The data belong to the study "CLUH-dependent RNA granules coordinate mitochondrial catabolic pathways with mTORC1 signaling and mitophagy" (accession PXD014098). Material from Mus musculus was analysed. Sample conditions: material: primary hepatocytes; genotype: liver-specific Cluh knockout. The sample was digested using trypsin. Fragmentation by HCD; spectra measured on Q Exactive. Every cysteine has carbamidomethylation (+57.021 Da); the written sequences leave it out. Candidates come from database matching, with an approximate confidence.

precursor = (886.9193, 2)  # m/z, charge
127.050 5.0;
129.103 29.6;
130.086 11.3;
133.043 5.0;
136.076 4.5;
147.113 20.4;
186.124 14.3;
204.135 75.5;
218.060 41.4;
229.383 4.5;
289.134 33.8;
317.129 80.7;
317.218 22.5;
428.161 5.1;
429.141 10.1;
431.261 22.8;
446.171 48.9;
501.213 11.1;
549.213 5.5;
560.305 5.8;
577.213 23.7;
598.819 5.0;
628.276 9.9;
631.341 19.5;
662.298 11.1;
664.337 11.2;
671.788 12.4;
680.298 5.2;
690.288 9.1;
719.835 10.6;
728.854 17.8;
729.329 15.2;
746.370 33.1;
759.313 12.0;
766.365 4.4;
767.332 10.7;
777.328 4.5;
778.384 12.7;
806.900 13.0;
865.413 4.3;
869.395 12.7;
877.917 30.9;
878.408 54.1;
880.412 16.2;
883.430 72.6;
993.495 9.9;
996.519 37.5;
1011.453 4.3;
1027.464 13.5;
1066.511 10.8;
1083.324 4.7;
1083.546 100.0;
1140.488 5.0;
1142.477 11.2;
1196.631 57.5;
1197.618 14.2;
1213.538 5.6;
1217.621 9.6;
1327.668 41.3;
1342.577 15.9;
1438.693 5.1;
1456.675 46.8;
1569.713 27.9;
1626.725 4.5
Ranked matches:
1. CGVEMLSLHDAENIGK: 99%
PTMs: only the fixed ones
Precursor mass error: +0.4 ppm
Intensity explained: 83%
Bonds covered: 15 of 15
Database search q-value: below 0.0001
Measured neutral mass: 1771.824 Da
Residues the ladder does not order: none
Annotation:
129.10  y1-H2O
130.09  y1-NH3
133.04  a1
147.11  y1
186.12  y2-H2O
204.14  y2
218.06  b2
289.13  a3
317.13  b3
317.22  y3
428.16  b4-H2O
431.26  y4
446.17  b4
549.21  a5
560.31  y5
577.21  b5
598.82  y11^2
631.34  y6
662.30  a6
664.34  y12^2
671.79  b12^2
690.29  b6
728.85  y13^2
746.37  y7
759.31  b7-H2O
777.33  b7
778.38  y14^2
806.90  y15^2
865.41  y8-H2O
877.92  precursor-H2O^2
878.41  precursor-NH3^2
883.43  y8
996.52  y9
1027.46  b9
1066.51  y10-NH3
1083.55  y10
1196.63  y11
1213.54  b11
1327.67  y12
1342.58  b12
1438.69  y13-H2O
1569.71  b14
1626.73  b15